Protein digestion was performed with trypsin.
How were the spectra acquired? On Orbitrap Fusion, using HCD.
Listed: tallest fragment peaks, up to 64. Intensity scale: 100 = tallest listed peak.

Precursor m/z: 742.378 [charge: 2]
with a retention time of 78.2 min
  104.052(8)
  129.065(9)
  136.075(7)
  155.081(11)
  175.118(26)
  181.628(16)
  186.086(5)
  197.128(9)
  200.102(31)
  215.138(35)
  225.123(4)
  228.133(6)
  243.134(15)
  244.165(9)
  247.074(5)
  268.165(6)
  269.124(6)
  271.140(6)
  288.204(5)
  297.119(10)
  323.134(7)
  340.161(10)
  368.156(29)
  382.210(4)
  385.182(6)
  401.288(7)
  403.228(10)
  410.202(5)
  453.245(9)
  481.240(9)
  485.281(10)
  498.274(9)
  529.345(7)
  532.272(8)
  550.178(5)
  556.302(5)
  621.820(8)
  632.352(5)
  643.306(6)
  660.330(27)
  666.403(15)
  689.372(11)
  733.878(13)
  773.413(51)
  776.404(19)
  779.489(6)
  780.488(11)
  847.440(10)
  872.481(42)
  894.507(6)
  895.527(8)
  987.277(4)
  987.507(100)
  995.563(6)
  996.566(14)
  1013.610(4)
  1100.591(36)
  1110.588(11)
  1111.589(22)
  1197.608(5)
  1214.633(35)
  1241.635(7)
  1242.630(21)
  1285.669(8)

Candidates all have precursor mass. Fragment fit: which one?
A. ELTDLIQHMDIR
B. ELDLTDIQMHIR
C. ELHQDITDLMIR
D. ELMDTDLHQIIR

Answer: D

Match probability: 99%
Fragment annotation: 215.138 a_2 | 175.118 y_1 | 243.134 b_2 | 666.403 y_5 | 733.878 prec-NH3++ | 1110.588 y_9 | 104.052 imm(M) | 1241.635 y_10 | 529.345 y_4 | 401.288 y_3 | 995.563 y_8 | 894.507 y_7 | 779.489 y_6 | 288.204 y_2 | 225.123 b_2-H2O